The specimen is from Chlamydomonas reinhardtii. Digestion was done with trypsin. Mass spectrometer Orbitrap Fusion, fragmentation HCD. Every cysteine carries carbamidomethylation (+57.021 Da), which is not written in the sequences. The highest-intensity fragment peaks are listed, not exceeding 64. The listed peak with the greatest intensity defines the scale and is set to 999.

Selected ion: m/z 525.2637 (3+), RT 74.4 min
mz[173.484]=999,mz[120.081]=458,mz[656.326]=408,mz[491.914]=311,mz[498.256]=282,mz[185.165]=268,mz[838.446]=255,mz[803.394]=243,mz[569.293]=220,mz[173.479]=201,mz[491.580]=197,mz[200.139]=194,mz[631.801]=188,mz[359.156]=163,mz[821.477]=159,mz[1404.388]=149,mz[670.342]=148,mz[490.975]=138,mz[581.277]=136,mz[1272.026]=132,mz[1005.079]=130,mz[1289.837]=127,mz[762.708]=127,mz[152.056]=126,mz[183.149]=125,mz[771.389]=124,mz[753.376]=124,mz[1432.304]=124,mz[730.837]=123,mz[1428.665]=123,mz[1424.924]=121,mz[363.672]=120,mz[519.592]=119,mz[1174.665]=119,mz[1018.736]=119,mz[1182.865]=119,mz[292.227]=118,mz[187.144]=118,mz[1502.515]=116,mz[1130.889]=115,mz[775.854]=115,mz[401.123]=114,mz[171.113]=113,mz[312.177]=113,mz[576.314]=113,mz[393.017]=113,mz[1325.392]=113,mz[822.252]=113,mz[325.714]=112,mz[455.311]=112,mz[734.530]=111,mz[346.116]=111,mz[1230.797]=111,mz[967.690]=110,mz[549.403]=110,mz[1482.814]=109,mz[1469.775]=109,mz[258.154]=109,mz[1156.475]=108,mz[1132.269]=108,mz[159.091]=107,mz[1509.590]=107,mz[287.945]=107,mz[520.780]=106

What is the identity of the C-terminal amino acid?
R = arginine.

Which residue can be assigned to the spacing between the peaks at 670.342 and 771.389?
Measured gap 101.047 versus residue mass 101.048: a match to threonine (T).

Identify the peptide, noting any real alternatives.
  TPITQETFSAWHR (near certain, 99%)

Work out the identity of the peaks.
imm. F	120.081
imm. W	159.091
a2	171.113
y2	312.177
TQE internal	359.156
y12+++	491.580
y12+++ isotope	491.914
y3	498.256
precursor-NH3+++	519.592
y4	569.293
y9++	581.277
y10++	631.801
y5	656.326
b6	670.342
b7-H2O	753.376
b7	771.389
y6	803.394